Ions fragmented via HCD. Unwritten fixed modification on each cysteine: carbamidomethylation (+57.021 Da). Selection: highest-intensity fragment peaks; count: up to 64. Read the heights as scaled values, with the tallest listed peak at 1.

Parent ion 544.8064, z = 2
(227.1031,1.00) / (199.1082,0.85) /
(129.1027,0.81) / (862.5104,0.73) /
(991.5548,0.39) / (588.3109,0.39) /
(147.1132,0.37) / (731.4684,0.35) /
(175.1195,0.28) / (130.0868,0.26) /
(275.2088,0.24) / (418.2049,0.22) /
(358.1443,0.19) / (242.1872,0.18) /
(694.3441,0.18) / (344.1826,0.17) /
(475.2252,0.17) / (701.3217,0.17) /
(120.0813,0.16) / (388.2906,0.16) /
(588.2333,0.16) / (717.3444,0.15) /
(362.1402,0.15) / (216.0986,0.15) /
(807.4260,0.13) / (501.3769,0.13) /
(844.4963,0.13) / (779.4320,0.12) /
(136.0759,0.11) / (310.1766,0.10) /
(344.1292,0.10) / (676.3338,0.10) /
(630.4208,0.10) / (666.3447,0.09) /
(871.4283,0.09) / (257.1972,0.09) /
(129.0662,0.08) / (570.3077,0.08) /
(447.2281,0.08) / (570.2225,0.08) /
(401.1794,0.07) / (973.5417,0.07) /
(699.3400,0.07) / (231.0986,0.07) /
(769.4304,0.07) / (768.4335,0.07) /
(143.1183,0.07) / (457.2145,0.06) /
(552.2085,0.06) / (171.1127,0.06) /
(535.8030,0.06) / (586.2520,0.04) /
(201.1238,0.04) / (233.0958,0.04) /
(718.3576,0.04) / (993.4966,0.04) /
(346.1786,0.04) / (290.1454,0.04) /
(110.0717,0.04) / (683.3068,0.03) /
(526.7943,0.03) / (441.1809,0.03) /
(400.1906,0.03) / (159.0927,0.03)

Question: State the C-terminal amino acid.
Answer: Lysine (K).

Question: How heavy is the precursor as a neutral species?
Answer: 1087.598 Da, where the mass equals 2 times (m/z − 1.00728).

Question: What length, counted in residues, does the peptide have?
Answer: The peptide has 9 residues.

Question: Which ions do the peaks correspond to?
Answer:
m/z 147.1132: y1
m/z 275.2088: y2
m/z 388.2906: y3
m/z 501.3769: y4
m/z 630.4208: y5
m/z 731.4684: y6
m/z 862.5104: y7
m/z 991.5548: y8
m/z 227.1031: b2
m/z 358.1443: b3
m/z 588.2333: b5
m/z 701.3217: b6
m/z 129.1027: y1-H2O
m/z 130.0868: y1-NH3
m/z 257.1972: y2-H2O
m/z 844.4963: y7-H2O
m/z 973.5417: y8-H2O
m/z 441.1809: b4-H2O
m/z 570.2225: b5-H2O
m/z 683.3068: b6-H2O
m/z 199.1082: a2
m/z 535.8030: parent-H2O 2+
m/z 231.0986: internal TE
m/z 233.0958: internal MT
m/z 242.1872: internal LK
m/z 344.1292: internal EMT-H2O
m/z 344.1826: internal TEI
m/z 362.1402: internal EMT
m/z 475.2252: internal MTEI

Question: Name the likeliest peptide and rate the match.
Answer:
#1 PEMTEILKK - high, 99%